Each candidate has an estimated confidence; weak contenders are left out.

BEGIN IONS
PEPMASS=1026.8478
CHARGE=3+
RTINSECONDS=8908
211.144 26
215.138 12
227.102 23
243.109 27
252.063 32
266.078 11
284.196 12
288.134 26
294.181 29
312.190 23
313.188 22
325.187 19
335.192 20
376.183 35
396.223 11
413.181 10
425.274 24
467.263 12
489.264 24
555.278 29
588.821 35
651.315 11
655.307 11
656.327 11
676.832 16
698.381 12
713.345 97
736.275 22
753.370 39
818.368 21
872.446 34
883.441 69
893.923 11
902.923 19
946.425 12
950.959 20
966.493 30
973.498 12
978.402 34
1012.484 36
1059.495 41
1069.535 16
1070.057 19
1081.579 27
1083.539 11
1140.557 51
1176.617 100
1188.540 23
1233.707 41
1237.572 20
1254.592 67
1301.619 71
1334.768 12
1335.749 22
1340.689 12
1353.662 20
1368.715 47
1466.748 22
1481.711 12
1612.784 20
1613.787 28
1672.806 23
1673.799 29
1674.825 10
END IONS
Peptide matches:
1) IEPEWYC[+57.0215]PIIPTILVNGAEGIGTGYSTK, probability 90%
Monoisotopic mass: 3077.5420 Da | Error: -6.6 ppm | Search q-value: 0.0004 | Source protein: DNA topoisomerase (ATP-hydrolyzing) (NEMVEDRAFT_v1g94148, A7RUU3) | Observed mass: 3077.522 Da
Assignments:
* 335.192 = y3
* 555.278 = y5
* 656.327 = y6
* 713.345 = y7
* 883.441 = y9
* 1012.484 = y10
* 1083.539 = y11
* 1140.557 = y12
* 1254.592 = y13
* 1353.662 = y14
* 1466.748 = y15
* 655.307 = b5
* 818.368 = b6
* 978.402 = b7
* 1188.540 = b9
* 1301.619 = b10
* 1612.784 = b13
* 1237.572 = y13-NH3
* 1481.711 = b12-H2O
* 215.138 = a2
* 312.190 = a3
* 243.109 = int. NGA
* 413.181 = int. PEW
* 425.274 = int. IIPT
* 736.275 = int. PEWYC[+57.0215]
* 1613.787 = b13 isotope

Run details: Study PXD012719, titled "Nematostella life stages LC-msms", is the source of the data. The sample is from Nematostella vectensis. Protease for the digest: trypsin. The instrument was Q Exactive, and the fragmentation method was HCD.